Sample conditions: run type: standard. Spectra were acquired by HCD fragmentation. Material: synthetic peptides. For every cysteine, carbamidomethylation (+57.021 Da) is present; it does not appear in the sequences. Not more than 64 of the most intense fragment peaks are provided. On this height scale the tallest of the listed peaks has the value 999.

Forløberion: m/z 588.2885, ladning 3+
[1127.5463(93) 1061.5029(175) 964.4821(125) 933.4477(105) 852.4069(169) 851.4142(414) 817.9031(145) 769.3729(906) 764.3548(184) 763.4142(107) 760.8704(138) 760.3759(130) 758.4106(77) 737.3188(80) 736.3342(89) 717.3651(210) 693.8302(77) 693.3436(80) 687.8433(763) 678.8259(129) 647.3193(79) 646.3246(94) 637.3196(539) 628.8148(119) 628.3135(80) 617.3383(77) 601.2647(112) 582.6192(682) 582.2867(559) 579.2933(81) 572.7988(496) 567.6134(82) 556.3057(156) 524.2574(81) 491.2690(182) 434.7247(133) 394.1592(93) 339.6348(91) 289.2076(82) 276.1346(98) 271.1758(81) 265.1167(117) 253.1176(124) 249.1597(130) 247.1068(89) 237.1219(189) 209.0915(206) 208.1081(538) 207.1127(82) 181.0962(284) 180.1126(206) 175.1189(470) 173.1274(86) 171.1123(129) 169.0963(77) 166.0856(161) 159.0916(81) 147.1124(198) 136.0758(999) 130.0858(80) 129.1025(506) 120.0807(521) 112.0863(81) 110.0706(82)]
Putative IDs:
1. QPYTEYISTRWYR	0.99
Modified residues: none
Formula: C82H115N21O23
Mass error: -2.2 ppm
Neutral mass: 1761.844 Da
Order not fixed by the main ion series: S8-R10, W11-Y12
Annotated peaks:
immonium Y: 136.0758
y11++: 769.3729
y10++: 687.8433
prec-NH3+++: 582.6192
prec-H2O+++: 582.2867
y9++: 637.3196
b2-H2O: 208.1081
y8++: 572.7988
y1: 175.1189
y6-NH3: 851.4142
b2-NH3: 209.0915
int YT-CO: 237.1219
y7++: 491.2690
y12++: 817.9031
y6++: 434.7247
y11-H2O++: 760.3759
y9-H2O++ iso1: 628.8148
int YT: 265.1167
b5-H2O: 601.2647
int YTE: 394.1592
int YT-H2O: 247.1068
immonium R-NH3: 112.0863
y3: 524.2574
immonium W: 159.0916
y9-H2O++: 628.3135